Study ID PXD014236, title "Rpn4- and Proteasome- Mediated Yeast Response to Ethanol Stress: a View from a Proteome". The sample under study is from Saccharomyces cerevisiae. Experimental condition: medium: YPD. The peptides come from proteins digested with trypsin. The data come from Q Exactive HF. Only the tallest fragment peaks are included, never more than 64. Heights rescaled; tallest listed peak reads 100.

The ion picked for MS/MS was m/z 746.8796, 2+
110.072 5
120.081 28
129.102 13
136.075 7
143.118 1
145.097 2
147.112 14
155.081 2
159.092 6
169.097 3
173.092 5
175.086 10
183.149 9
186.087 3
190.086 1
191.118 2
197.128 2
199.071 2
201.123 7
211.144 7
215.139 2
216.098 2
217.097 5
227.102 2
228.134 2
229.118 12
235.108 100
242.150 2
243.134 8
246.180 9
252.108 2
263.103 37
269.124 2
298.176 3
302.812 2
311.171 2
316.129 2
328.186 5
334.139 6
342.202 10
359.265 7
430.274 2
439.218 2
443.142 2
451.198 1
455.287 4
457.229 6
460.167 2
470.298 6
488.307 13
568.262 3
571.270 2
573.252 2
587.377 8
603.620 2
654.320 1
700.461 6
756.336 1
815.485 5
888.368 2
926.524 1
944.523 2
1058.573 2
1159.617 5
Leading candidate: DFATNEDLVELVK [99%]
Modified residues: none
Formula: C66H105N15O24
Precursor mass error: -0.7 ppm
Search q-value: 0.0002
Protein: Uncharacterized protein MRP8 (MRP8, P35719)
Residues: 70-82
Precursor neutral mass: 1491.745 Da
Identified fragments: 147.112 y1, 246.180 y2, 359.265 y3, 488.307 y4, 587.377 y5, 700.461 y6, 815.485 y7, 944.523 y8, 1058.573 y9, 1159.617 y10, 263.103 b2, 334.139 b3, 129.102 y1-18, 470.298 y4-18, 926.524 y8-18, 316.129 b3-18, 888.368 b8-18, 235.108 a2, 145.097 internal AT-28, 155.081 internal AT-18, 173.092 internal AT, 201.123 internal DL-28, 215.139 internal EL-28, 216.098 internal TN, 229.118 internal DL, 243.134 internal EL, 328.186 internal DLV, 342.202 internal LVE, 455.287 internal LVEL, 457.229 internal EDLV, 460.167 internal TNED, 120.081 F immonium